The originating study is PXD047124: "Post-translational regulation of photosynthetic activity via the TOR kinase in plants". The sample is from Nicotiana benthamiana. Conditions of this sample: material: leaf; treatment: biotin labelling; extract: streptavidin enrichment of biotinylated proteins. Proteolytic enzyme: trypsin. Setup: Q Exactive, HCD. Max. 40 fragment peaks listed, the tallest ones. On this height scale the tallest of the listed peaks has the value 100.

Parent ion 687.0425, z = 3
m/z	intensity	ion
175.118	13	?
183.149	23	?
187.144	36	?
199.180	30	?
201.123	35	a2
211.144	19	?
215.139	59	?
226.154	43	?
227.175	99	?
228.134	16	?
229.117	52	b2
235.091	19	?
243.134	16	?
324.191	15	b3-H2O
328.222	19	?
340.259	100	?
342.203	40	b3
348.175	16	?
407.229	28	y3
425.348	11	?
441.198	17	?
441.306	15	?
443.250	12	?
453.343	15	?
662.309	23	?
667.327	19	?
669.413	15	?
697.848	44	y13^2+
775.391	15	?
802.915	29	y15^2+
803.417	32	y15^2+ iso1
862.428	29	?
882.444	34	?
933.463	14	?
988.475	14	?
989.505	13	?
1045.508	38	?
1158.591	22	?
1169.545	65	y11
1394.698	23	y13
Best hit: EVLIPIPKPTGYTGADPYK
Certainty: 90%
Lower-ranked matches: -
Chemical formula: C97H151N21O28
Calculated monoisotopic mass: 2058.1037 Da
Precursor neutral mass: 2058.106 Da
Likely interfering peptide: TLLYGGIYGYPR (2+), giving y1 175.118, b2 215.139, b3 328.222, y8 882.444, y9 1045.508, y10 1158.591